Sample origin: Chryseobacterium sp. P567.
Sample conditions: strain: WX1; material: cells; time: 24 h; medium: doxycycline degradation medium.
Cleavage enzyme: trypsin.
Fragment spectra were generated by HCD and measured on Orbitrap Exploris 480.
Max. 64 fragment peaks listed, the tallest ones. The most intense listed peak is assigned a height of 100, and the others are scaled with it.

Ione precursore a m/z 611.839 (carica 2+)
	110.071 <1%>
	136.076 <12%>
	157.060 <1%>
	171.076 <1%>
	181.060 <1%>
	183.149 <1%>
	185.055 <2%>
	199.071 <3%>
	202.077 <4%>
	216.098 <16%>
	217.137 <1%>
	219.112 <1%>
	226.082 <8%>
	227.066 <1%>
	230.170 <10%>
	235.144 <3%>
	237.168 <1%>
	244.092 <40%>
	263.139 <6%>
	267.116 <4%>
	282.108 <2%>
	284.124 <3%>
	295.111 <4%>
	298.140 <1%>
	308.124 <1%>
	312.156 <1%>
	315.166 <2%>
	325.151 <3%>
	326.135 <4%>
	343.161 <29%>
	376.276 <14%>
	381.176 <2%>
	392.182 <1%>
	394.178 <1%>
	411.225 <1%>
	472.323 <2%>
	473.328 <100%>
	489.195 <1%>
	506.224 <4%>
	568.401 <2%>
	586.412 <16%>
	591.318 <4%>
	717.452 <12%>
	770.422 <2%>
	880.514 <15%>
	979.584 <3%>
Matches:
1. NEVYMLPK(+229.16) [high, 99%]
PTMs: a TMT 6/10/11-plex tag on K8 | Chemical formula: C53[13C]4H92N11[15N]O15S | Theoretical neutral mass: 1221.6630 Da | Intensity explained: 89% | Cleavages seen: 6 of 7 | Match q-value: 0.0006 | Order taken from the database: N1-E2
Annotated peaks: 376.28 = y1 | 473.33 = y2 | 586.41 = y3 | 717.45 = y4 | 880.51 = y5 | 979.58 = y6 | 244.09 = b2 | 343.16 = b3 | 506.22 = b4 | 568.40 = y3-H2O | 226.08 = b2-H2O | 227.07 = b2-NH3 | 325.15 = b3-H2O | 326.14 = b3-NH3 | 489.20 = b4-NH3 | 216.10 = a2 | 315.17 = a3 | 235.14 = internal VY-CO | 263.14 = internal VY | 267.12 = internal YM-CO | 295.11 = internal YM | 392.18 = internal EVY | 394.18 = internal VYM | 136.08 = imm(Y) | 230.17 = intact tag